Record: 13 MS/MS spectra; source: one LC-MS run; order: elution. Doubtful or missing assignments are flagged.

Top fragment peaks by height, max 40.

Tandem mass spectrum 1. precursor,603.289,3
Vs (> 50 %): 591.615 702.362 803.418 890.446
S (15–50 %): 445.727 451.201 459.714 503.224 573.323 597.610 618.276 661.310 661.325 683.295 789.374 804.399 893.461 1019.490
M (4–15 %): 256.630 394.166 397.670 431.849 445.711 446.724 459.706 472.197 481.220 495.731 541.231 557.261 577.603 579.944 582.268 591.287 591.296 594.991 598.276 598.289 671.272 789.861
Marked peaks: 890.446 -> y8, 803.418 -> y7, 702.362 -> y6, 789.374 -> b7, 573.323 -> y5, 451.201 -> b8-NH3++, 618.276 -> b11++, 459.714 -> b8++, 597.610 -> precursor-NH3+++, 445.727 -> y8++, 503.224 -> b9++, 661.310 -> b6, 1019.490 -> y9, 789.861 -> y14++
Proposed sequence: TKTDTNQESTEETPVK
Assignment confidence: 90%
Cleavages seen: 7 of 15 | Protein's organism: Candidatus Lokiarchaeum | Measured neutral mass: 1806.845 Da

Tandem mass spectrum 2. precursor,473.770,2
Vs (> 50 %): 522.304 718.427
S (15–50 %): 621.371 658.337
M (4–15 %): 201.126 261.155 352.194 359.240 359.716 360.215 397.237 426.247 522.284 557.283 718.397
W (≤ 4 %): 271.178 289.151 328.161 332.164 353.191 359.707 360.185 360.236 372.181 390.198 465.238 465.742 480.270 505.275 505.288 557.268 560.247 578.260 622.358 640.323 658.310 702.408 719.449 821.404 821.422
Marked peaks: 718.427 -> y6, 522.304 -> y4, 621.371 -> y5, 359.716 -> y6++, 359.240 -> y3, 201.126 -> a2, 505.275 -> y4-NH3, 271.178 -> y2-NH3
Proposed sequence: EVPVYAIR
Assignment confidence: 95%
Cleavages seen: 4 of 7 | Protein's organism: Candidatus Lokiarchaeum | Measured neutral mass: 945.525 Da

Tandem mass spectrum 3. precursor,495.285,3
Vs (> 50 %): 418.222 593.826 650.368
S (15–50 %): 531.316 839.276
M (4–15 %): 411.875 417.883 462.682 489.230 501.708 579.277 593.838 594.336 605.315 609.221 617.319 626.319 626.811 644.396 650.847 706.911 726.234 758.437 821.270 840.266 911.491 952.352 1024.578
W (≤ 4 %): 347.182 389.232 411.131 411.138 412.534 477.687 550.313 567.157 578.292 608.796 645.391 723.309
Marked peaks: 650.368 -> y12++, 593.826 -> y11++, 706.911 -> y13++, 605.315 -> y5, 550.313 -> y10++
Proposed sequence: ALLSARPAVSEIEK
Assignment confidence: 90%
Cleavages seen: 5 of 13 | Protein's organism: Candidatus Lokiarchaeum | Measured neutral mass: 1482.833 Da

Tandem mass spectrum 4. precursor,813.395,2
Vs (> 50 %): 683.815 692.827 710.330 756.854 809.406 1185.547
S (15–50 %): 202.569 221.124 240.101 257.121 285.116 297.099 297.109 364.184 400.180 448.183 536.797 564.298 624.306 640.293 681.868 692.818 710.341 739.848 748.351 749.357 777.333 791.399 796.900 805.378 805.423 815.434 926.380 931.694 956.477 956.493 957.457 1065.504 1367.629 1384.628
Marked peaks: 692.827 -> y12++, 683.815 -> y12-H2O++, 1185.547 -> y10, 756.854 -> y13++, 809.406 -> y7, 710.341 -> y6, 791.399 -> y7-H2O, 448.183 -> int. ANDF, 956.477 -> y8
Proposed sequence: LQQANDFVGTEEFK
Assignment confidence: 90%
Cleavages seen: 6 of 13 | Protein's organism: Candidatus Lokiarchaeum | Measured neutral mass: 1624.775 Da

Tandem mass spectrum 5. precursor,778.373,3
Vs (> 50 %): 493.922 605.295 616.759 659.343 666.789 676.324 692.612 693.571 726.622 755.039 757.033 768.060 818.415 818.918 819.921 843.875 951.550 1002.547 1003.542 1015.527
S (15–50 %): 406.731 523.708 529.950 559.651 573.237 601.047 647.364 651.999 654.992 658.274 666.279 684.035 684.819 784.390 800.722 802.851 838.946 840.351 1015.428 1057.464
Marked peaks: 616.759 -> b12++, 843.875 -> b16++, 1002.547 -> y9, 647.364 -> y6, 840.351 -> b8, 666.279 -> b13++, 573.237 -> b11++
Proposed sequence: EHGAFNPSTM(ox)GSVQNIGLMAQK
Assignment confidence: 60%
Measured neutral mass: 2332.097 Da

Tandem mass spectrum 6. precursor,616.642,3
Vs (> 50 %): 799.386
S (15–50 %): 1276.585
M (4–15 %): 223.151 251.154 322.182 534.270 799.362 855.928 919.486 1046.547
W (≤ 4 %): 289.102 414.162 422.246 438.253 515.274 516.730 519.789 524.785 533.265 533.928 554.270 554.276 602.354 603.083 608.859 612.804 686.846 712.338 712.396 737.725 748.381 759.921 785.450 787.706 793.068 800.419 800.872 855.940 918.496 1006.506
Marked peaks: 799.386 -> y12++, 322.182 -> y2, 223.151 -> a2, 855.928 -> y13++, 534.270 -> y4, 251.154 -> b2, 612.804 -> y9++
Proposed sequence: HIPEFEIEYRPDFR
Assignment confidence: 90%
Cleavages seen: 5 of 13 | Protein's organism: Candidatus Lokiarchaeum | Measured neutral mass: 1846.904 Da

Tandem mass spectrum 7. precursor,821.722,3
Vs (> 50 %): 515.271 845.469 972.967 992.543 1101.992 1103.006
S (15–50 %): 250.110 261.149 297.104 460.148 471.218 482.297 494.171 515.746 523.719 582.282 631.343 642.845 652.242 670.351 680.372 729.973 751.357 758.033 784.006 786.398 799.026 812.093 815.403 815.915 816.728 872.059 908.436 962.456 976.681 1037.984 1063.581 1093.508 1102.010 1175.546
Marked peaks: 972.967 -> y16++, 962.456 -> b8, 751.357 -> y12++, 1102.010 -> y18++, 908.436 -> y15++, 815.403 -> y13++, 1175.546 -> y19++, 1093.508 -> y18-NH3++
Proposed sequence: LFEEEADKITIEEM(ox)DHWGVR
Assignment confidence: 85%
Cleavages seen: 6 of 19 | Protein's organism: Candidatus Lokiarchaeum | Measured neutral mass: 2462.144 Da

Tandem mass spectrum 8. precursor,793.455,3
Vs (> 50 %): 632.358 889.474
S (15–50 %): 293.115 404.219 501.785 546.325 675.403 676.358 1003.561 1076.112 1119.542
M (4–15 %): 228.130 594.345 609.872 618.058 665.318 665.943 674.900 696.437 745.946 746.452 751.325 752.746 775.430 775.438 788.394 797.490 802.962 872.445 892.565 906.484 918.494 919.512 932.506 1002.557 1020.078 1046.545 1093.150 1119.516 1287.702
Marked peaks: 889.474 -> y9, 632.358 -> b12++, 676.358 -> y7, 1076.112 -> y21++, 501.785 -> y10++, 546.325 -> b10++, 892.565 -> b8, 228.130 -> b2, 1002.557 -> y10, 696.437 -> b6, 872.445 -> y9-NH3, 1287.702 -> y13, 775.430 -> y8
Proposed sequence: LNLLNKPVQAGDIINVSGSNLAK
Assignment confidence: 90%
Cleavages seen: 9 of 22 | Protein's organism: Candidatus Lokiarchaeum | Measured neutral mass: 2377.343 Da

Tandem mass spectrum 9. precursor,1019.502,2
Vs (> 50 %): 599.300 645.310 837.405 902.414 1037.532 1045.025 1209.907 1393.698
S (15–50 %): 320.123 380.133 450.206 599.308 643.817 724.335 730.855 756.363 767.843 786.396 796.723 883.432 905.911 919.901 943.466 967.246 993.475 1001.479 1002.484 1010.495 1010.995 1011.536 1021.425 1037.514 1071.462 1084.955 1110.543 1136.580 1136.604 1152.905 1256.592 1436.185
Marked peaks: 1037.532 -> y9, 837.405 -> y7, 1393.698 -> y12, 645.310 -> b6, 902.414 -> b8, 1010.995 -> precursor-NH3++, 1002.484 -> b9 isotope, 1136.604 -> y10, 1001.479 -> b9, 724.335 -> y6, 1010.495 -> precursor-H2O++
Proposed sequence: IDETSVQEVSLLNDFNSK
Assignment confidence: 90%
Cleavages seen: 5 of 17 | Protein's organism: Candidatus Lokiarchaeum | Measured neutral mass: 2036.989 Da

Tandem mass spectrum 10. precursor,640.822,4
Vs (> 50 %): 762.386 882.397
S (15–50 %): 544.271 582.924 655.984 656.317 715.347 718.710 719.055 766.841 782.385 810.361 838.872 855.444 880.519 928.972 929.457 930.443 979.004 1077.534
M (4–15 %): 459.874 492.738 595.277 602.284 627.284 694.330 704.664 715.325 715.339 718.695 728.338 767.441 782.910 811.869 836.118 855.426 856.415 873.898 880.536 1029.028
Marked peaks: 762.386 -> y13++, 718.710 -> y18+++, 928.972 -> y15++, 1077.534 -> y18++, 855.426 -> y14++, 1029.028 -> y17++
Proposed sequence: TTGFPTVFWLDENRAHDAELIK
Assignment confidence: 60%
Measured neutral mass: 2559.259 Da

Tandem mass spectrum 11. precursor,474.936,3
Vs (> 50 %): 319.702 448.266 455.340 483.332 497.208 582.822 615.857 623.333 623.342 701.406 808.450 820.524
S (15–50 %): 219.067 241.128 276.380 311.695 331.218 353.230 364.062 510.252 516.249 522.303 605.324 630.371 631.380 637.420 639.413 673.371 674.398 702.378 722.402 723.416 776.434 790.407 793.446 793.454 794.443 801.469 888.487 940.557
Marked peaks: 701.406 -> b7, 623.342 -> y5, 483.332 -> b5, 722.402 -> y6, 605.324 -> y5-H2O, 776.434 -> y7-NH3, 510.252 -> y4, 630.371 -> b6, 793.446 -> y7
Proposed sequence: KGAIIM(ox)AVLSEFK
Assignment confidence: 90%
Cleavages seen: 5 of 12 | Protein's organism: Candidatus Lokiarchaeum | Measured neutral mass: 1421.786 Da

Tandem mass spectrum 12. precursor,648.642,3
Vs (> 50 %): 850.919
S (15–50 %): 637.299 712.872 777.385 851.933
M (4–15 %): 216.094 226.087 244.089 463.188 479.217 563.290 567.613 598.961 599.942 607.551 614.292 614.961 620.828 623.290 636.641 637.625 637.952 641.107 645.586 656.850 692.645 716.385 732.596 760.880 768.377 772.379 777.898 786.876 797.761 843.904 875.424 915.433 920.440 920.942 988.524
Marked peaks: 850.919 -> y14++, 777.385 -> y13++, 712.872 -> y12++, 768.377 -> y13-H2O++, 875.424 -> y7, 244.089 -> b2, 567.613 -> y14+++, 563.290 -> y9++, 216.094 -> a2, 226.087 -> b2-H2O, 915.433 -> y15++, 988.524 -> y8
Proposed sequence: NEFEDAIHLYEDAIHK
Assignment confidence: 90%
Cleavages seen: 7 of 15 | Protein's organism: Candidatus Lokiarchaeum | Measured neutral mass: 1942.904 Da

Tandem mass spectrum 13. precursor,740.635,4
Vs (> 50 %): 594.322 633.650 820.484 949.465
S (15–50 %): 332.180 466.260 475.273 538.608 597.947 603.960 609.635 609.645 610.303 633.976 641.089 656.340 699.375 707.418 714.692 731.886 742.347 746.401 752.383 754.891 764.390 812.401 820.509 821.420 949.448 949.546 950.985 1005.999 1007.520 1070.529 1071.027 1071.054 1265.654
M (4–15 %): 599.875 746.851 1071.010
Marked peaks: 949.465 -> b17++, 820.484 -> y7, 594.322 -> y5, 949.546 -> y8, 707.418 -> y6, 609.635 -> b16+++, 1071.027 -> b19++ isotope, 1070.529 -> b19++, 466.260 -> y8-H2O++, 699.375 -> b12++, 812.401 -> b14-NH3++, 754.891 -> b13-H2O++, 475.273 -> y8++, 1005.999 -> b18++
Proposed sequence: LPHFANIHPLQEENEGAIELIYNLGK
Assignment confidence: 90%
Cleavages seen: 7 of 25 | Protein's organism: Candidatus Lokiarchaeum | Measured neutral mass: 2958.511 Da

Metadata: The analysed material came from Candidatus Lokiarchaeum ossiferum. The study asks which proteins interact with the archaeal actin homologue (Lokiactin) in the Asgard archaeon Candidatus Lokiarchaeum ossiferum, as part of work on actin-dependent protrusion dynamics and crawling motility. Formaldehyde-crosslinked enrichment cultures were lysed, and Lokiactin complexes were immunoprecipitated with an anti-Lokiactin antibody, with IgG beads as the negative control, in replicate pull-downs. Experimental condition: material: formaldehyde-crosslinked cell lysate; treatment: anti-Lokiactin antibody pull-down; extract: immunoprecipitation, on-bead digest. Digestion: trypsin. MS/MS acquired on timsTOF HT.